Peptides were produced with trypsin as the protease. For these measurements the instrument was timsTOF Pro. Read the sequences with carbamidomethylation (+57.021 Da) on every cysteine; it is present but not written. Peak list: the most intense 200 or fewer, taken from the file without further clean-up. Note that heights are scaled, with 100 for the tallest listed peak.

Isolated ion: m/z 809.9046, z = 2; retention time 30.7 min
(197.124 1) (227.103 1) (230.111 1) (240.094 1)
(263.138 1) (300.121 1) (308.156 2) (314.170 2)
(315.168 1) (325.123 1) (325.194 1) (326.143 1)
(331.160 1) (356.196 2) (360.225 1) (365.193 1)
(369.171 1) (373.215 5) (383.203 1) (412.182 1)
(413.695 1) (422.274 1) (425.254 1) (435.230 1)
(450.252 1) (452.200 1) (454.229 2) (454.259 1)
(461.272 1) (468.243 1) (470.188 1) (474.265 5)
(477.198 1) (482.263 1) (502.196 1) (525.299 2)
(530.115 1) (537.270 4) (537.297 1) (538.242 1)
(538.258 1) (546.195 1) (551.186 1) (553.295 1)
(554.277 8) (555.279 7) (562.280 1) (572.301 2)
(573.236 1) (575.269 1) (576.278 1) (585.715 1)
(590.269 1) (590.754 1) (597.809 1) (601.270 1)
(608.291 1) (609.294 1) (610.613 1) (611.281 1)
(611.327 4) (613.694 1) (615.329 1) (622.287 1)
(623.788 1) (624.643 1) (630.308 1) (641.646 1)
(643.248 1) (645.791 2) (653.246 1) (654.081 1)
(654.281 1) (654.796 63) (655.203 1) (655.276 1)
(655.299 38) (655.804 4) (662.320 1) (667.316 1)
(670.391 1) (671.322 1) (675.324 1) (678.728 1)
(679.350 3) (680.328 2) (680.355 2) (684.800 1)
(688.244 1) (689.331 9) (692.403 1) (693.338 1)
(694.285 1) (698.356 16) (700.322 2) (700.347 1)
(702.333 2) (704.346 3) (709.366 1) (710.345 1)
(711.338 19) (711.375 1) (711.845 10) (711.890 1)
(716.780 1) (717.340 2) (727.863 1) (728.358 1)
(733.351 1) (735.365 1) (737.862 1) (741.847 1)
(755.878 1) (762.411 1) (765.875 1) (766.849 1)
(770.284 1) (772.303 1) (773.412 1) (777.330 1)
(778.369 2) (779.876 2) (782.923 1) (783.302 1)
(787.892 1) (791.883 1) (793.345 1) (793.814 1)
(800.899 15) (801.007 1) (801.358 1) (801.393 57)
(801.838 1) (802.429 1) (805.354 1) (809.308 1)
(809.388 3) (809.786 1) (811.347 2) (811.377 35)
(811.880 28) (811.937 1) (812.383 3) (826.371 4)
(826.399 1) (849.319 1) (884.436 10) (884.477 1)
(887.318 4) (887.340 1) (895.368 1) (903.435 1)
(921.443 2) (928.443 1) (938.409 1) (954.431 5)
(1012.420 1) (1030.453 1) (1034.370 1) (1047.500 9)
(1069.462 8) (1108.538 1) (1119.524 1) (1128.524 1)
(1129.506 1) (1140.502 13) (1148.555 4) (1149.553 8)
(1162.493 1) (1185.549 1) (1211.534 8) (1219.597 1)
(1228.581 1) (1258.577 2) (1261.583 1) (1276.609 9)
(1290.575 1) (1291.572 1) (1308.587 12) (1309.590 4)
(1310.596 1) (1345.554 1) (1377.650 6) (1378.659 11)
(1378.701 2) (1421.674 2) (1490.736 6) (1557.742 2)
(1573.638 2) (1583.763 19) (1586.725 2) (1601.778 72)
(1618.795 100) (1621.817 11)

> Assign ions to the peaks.
373.22 → y3 +PTR
474.27 → y4 +T
611.33 → y5 +H
698.36 → y6 +S
884.44 → y7 +W
1047.50 → y8 +Y
1148.56 → y9 +T
1276.61 → y10 +Q
1377.65 → y11 +T
689.33 → y11^2
1490.74 → y12 +I
572.30 → b5
735.37 → b6 +Y
921.44 → b7 +W
623.79 → b10^2 +SHT
356.20 → y3-17
1258.58 → y10-18
680.33 → y11-18^2
454.23 → b4-17
903.44 → b7-18
1228.58 → b10-18
800.90 → precursor-18^2
801.39 → precursor-17^2
1618.80 → precursor
326.14 → internal SHT
331.16 → internal TQT

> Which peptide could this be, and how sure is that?
1. QITQTYWSHTPTR (confidence 0.99)

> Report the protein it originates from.
Thrombospondin-1 (LOC110505508, A0A8C7SQ31, Oncorhynchus mykiss), residues 1044 to 1056 (shared; other genes: 16).